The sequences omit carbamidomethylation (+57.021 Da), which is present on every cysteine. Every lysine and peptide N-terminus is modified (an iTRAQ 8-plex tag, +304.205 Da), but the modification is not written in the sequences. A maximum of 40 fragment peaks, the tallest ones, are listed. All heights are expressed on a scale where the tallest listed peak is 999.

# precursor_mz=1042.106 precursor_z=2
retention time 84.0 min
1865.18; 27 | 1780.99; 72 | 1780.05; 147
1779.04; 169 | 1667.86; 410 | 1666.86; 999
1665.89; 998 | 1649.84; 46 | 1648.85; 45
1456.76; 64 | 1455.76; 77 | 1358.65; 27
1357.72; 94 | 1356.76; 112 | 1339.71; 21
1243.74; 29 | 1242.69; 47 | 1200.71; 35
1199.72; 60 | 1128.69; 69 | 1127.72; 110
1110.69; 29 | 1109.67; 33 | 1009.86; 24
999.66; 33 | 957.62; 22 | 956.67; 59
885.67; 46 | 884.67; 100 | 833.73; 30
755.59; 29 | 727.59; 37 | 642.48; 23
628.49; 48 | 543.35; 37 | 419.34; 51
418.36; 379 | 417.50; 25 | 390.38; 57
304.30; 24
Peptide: LPIVNDQDELVAIIAR
Posterior probability: 99%
Molecular formula: C86[13C]7H159N24[15N]O28 | Monoisotopic mass: 2082.1992 Da | Share of listed intensity explained: 78% | Backbone bonds with an ion: 10 of 15 | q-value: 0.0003 | Source protein: Inosine-5'-monophosphate dehydrogenase 1 (Impdh1, D3ZLZ7) | Location: 209-224 | Order taken from the database: P2-I3, A12-R16
Assignments: 1666.86: y15 isotope; 1665.89: y15; 418.36: b1; 1356.76: y12; 1127.72: y10; 884.67: y8; 1357.72: y12 isotope; 1455.76: y13; 1128.69: y10 isotope; 1456.76: y13 isotope; 1199.72: b8; 956.67: b6; 390.38: a1; 419.34: b1 isotope; 628.49: b3; 1242.69: y11; 885.67: y8 isotope; 727.59: b4; 543.35: y5; 1200.71: b8 isotope; 1109.67: y10-H2O; 999.66: y9; 833.73: y15²⁺; 1243.74: y11 isotope; 755.59: y7; 642.48: y6; 957.62: b6 isotope; 1339.71: y12-NH3

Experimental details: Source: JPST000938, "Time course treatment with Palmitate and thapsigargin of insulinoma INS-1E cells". This sample is of Rattus rattus origin. Recorded for this sample: material: INS-1E insulinoma cells; strain: INS-1E. The proteins underwent trypsin digestion. The peptide ions were fragmented by CID; the mass spectrometer was LTQ Orbitrap Velos. Low-resolution MS/MS; allow 0.5 m/z on fragment masses.